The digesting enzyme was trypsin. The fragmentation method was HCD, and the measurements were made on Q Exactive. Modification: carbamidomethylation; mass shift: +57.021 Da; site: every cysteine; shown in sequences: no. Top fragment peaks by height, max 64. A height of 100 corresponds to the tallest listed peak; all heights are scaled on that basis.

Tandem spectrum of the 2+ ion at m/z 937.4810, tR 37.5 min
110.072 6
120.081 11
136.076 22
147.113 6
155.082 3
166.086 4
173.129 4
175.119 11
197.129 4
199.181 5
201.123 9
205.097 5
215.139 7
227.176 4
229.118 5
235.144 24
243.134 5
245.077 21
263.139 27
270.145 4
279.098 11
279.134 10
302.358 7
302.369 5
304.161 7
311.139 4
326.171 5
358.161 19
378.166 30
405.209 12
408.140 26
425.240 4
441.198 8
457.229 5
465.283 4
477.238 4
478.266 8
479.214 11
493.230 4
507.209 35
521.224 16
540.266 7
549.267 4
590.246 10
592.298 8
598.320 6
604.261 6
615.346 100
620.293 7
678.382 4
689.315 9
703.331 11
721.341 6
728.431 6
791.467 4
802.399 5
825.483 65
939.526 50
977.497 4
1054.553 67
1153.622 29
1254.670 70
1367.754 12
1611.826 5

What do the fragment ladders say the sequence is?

The precursor at m/z 937.4810 with charge 2+ has a neutral mass of 1872.947 Da.

We read the y series from the C-terminus, starting from water plus a proton (19.018):
y1 175.119: +156.101 = R
y2 304.161: +129.042 = tentatively E
y3 405.209: +101.048 = T
y5 615.346: +210.137 = a gap that may be L/I + P (this step gives no order)
y6 728.431: +113.085 = L/I
y7 825.483: +97.052 = P
y8 939.526: +114.043 = N
y9 1054.553: +115.027 = D
y10 1153.622: +99.069 = V
y11 1254.670: +101.048 = T
y12 1367.754: +113.084 = L/I
y14 1611.826: +244.072 = a gap that may be D + E, or M(+15.99) + P (this step gives no order)
Gap from the last y ion to MH+: 262.13 = a gap that may be V + Y (this step gives no order)

Series: b; read from: N-terminus; start: a proton (1.007):
b2 263.139: +262.132 = a gap that may be V + Y (this step gives no order)
b3 378.166: +115.027 = D
b4 507.209: +129.043 = E
b5 620.293: +113.084 = L/I
b6 721.341: +101.048 = T

What the steps support is <gap 262.132>DELTVDNPL<gap 210.137>T<gap 129.042>R; they leave the rest open. Each L may be isoleucine.

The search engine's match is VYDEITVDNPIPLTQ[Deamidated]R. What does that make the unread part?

262.132: VY, 262.132 by calculation
210.137: PL, 210.137 by calculation
129.042: Q[Deamidated], 129.043 by calculation
Calculated mass 1872.947 Da; observed 1872.947 Da.

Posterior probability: 99%
Ion assignments:
mz,ion
136.076,imm(Y)
173.129,int(TV-CO)
175.119,y1
197.129,int(IT-H2O)
201.123,int(TV)
215.139,int(IT)
235.144,a2
243.134,int(EI)
245.077,int(DE)
263.139,b2
279.098,int(YD)
304.161,y2
358.161,int(DEI)
378.166,b3
405.209,y3
408.140,int(YDE)
479.214,a4
507.209,b4
521.224,int(YDEI)
592.298,a5
598.320,y5-NH3
615.346,y5
620.293,b5
703.331,b6-H2O
721.341,b6
728.431,y6
802.399,b7-H2O
825.483,y7
939.526,y8
1054.553,y9
1153.622,y10
1254.670,y11
1367.754,y12
1611.826,y14